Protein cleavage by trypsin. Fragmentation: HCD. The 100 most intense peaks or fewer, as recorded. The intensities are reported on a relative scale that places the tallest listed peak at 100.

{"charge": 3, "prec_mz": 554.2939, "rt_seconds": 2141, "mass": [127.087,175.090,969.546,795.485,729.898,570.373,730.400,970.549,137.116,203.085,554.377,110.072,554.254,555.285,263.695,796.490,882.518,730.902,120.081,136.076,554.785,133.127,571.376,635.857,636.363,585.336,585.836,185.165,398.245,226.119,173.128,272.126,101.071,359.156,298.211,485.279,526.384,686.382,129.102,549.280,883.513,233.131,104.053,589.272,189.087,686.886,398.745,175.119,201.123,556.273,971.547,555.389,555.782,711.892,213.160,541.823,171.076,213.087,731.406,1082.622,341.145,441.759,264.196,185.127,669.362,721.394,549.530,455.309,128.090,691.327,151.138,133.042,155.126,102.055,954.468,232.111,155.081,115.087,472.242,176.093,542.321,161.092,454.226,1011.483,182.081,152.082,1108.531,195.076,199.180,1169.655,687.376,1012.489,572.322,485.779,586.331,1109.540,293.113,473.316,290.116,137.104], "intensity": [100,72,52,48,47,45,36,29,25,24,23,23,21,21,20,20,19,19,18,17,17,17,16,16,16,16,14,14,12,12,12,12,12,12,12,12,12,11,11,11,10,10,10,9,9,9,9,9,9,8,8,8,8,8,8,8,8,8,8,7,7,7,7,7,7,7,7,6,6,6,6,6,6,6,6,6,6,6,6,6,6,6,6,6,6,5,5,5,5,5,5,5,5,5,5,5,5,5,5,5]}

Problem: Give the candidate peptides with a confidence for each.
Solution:
- AMSTTSISSPQPGKLR: 0.99

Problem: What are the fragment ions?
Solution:
175.119,y1
473.316,y4
570.373,y5
795.485,y7
398.245,y7++
882.518,y8
441.759,y8++
969.546,y9
485.279,y9++
1082.622,y10
541.823,y10++
1169.655,y11
585.336,y11++
635.857,y12++
686.382,y13++
729.898,y14++
203.085,b2
290.116,b3
455.309,y4-H2O
721.394,y14-NH3++
175.090,a2
272.126,int(SSP)
101.071,immonium Q
104.053,immonium M
176.093,a2 M+1
398.745,y7++ M+1
485.779,y9++ M+1
542.321,y10++ M+1
571.376,y5 M+1
585.836,y11++ M+1
636.363,y12++ M+1
686.886,y13++ M+1
730.400,y14++ M+1
730.902,y14++ M+2
731.406,y14++ M+3
796.490,y7 M+1
883.513,y8 M+1
970.549,y9 M+1
971.547,y9 M+2

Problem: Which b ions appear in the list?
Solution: b2 and b3.